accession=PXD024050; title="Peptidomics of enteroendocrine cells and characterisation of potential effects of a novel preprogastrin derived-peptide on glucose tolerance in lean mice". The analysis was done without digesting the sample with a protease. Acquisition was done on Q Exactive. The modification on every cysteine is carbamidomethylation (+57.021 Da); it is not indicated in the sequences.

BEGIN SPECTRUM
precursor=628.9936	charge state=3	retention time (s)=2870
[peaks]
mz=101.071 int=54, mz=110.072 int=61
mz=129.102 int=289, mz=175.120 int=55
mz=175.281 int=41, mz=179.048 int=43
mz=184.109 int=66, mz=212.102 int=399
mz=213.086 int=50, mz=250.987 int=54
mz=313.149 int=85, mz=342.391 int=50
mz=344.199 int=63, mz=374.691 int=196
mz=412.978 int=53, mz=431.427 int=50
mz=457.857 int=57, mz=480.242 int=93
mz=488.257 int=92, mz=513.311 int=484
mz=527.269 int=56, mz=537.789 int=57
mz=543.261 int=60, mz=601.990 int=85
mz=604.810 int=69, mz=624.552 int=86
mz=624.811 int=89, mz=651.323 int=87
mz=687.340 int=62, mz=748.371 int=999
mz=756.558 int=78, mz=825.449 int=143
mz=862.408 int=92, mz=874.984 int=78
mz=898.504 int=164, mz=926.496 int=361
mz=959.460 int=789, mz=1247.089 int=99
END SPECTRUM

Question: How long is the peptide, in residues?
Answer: Residues: 17.

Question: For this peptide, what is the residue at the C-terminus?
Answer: That is arginine (R).

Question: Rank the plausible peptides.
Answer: VRTGVPSQTPNPYANQR (0.99)

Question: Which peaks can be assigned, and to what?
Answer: 748.37 [y6], 959.46 [y8], 513.31 [b5], 212.10 [int PN], 926.50 [b9], 374.69 [y6++], 898.50 [a9], 825.45 [b8], 480.24 [y8++], 862.41 [y7], 488.26 [y4], 651.32 [y5], 313.15 [int PSQ], 184.11 [int PN-CO], 175.12 [y1], 101.07 [immonium Q]

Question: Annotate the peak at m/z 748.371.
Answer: Ion: y6. m/z: 748.371. Corresponds to the last 6 residues (PYANQR), charge 1+.

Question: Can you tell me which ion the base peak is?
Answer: What appears at m/z 748.371 is y6, namely the last 6 residues (PYANQR), charge 1+.

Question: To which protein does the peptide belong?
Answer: Mucin-13 (Muc13, P19467), residues 550 to 566.

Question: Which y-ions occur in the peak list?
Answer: y1, y4, y5, y6, y7 and y8.